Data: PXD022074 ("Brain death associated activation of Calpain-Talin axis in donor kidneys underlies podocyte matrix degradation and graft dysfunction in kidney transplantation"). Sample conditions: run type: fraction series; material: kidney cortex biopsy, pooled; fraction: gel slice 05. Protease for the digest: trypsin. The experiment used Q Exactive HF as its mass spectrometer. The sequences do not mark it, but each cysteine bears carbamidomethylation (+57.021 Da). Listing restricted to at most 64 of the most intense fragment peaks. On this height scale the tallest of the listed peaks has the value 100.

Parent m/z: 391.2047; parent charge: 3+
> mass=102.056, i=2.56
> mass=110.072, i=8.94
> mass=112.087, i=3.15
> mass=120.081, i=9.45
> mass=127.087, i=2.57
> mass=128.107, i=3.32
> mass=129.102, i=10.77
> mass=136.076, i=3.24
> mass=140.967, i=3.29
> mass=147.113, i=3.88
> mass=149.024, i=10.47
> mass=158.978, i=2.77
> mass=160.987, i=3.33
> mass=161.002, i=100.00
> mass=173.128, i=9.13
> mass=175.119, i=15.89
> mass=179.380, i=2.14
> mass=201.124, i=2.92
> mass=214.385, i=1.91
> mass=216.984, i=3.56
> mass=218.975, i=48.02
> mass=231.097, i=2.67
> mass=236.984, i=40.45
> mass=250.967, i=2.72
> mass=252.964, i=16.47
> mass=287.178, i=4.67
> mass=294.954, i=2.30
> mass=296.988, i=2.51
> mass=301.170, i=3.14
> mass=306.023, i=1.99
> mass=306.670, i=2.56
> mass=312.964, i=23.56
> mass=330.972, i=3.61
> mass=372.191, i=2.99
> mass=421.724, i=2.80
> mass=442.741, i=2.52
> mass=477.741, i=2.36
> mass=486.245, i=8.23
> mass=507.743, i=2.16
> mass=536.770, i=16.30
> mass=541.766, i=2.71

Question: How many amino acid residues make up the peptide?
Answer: The peptide is 10 residues long.

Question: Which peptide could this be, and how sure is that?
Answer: VTEVMHSGRR
Confidence: 0.99

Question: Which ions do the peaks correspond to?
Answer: 102.056 -> E immonium | 110.072 -> H immonium | 112.087 -> R-NH3 immonium | 173.128 -> a2 | 175.119 -> y1 | 201.124 -> b2 | 306.670 -> y5++ | 372.191 -> y6++ | 421.724 -> y7++ | 486.245 -> y8++ | 536.770 -> y9++

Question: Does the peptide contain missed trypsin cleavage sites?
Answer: The number of missed sites is 1: after R9.

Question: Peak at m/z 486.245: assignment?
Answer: The ion y8++ gives the peak at m/z 486.245; it corresponds to the last 8 residues (EVMHSGRR), charge 2+.